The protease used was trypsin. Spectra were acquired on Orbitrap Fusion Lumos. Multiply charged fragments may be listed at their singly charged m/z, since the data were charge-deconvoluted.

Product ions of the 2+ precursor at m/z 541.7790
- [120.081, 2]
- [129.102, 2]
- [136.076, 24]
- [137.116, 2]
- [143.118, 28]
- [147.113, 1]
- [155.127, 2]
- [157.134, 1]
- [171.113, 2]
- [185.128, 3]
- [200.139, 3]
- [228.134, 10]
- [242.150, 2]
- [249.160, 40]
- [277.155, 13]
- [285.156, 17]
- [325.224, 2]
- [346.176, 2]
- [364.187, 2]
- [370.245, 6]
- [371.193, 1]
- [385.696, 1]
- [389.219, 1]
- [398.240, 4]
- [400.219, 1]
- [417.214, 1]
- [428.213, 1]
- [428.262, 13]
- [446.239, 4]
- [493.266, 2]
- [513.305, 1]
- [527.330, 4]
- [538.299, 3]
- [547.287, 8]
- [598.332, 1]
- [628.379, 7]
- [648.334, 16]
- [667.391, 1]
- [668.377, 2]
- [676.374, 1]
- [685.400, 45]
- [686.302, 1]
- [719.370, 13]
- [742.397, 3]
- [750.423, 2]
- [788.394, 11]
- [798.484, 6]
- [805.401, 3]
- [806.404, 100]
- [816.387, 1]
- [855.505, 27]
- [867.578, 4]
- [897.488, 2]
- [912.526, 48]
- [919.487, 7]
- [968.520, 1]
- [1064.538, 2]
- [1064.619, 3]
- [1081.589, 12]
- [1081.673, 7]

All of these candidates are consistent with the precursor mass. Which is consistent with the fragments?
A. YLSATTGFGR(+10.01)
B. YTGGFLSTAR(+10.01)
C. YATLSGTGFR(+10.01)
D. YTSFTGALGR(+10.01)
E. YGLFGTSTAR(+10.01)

YLSATTGFGR(+10.01), candidate A. Matched b and y ions: 11 for A, 2 for B, 4 for C, 3 for D and 2 for E.

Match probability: 0.99
Fragment assignments:
185.128  y1 +R(+10.01)
242.150  y2 +G
389.219  y3 +F
446.239  y4 +G
547.287  y5 +T
648.334  y6 +T
719.370  y7 +A
806.404  y8 +S
919.487  y9 +L
277.155  b2 +YL
364.187  b3 +S
788.394  y8-H2O
346.176  b3-H2O
417.214  b4-H2O
249.160  a2
120.081  immonium F
136.076  immonium Y